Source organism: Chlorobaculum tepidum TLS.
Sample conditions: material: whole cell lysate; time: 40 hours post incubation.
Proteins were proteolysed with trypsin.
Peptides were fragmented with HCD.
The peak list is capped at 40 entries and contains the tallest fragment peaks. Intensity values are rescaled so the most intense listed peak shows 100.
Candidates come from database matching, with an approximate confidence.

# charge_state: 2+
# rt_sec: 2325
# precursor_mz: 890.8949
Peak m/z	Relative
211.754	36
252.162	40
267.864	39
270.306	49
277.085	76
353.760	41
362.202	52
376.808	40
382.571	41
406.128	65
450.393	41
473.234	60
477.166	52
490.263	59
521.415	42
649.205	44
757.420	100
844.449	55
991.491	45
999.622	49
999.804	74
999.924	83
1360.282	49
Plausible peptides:
* M[Oxidation]EEAANQM[Oxidation]SPAVQQSK, confident
Modified residues: oxidation on M1 and oxidation on M8
Theoretical neutral mass: 1779.7767 Da
Mass error: -0.8 ppm
Share of listed intensity explained: 46%
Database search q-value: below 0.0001
Source protein: NADH-quinone oxidoreductase subunit C (ndhJ, Q8KEC1)
Position in protein: 1-16
Precursor neutral mass: 1779.775 Da
Peak assignments: {"y7": 757.420, "b2": 277.085, "b3": 406.128, "y4-NH3": 473.234, "y4": 490.263, "y8": 844.449, "b4": 477.166, "y3": 362.202, "y9": 991.491}